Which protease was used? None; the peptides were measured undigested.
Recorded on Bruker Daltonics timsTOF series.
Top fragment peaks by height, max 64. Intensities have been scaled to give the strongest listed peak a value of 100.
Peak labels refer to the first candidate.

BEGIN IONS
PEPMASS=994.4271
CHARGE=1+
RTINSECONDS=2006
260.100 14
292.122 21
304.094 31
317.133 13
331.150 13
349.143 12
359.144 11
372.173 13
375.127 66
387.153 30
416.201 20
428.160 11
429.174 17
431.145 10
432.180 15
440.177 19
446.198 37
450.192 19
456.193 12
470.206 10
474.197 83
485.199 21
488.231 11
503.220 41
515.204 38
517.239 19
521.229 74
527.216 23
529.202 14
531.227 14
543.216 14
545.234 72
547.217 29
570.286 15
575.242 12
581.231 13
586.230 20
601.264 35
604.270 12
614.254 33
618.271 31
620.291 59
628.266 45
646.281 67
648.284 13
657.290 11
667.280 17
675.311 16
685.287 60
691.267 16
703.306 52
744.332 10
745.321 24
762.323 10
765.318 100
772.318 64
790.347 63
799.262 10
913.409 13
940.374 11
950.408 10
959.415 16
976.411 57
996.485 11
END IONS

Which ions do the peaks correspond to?
260.100 (int GMA); 292.122 (y(2)); 304.094 (b(3)); 349.143 (y(3)); 375.127 (b(4)); 432.180 (y(4)-H2O); 446.198 (a(5)); 450.192 (y(4)); 456.193 (b(5)-H2O); 474.197 (b(5)); 503.220 (y(5)-H2O); 517.239 (a(6)); 521.229 (y(5)); 527.216 (b(6)-H2O); 545.234 (b(6)); 620.291 (y(6)); 628.266 (b(7)-H2O); 646.281 (b(7)); 675.311 (a(8)); 685.287 (b(8)-H2O); 703.306 (b(8)); 772.318 (b(9)-H2O); 790.347 (b(9)); 976.411 (precursor-H2O)

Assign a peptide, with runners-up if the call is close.
DGMAVATGSW - 0.99

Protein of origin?
Guanine nucleotide-binding protein G(I)/G(S)/G(T) subunit beta-2 (GNB2, P62879), residues 323 to 332; the same sequence is also encoded elsewhere (other genes: 3).

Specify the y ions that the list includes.
y2, y3, y4, y5 and y6.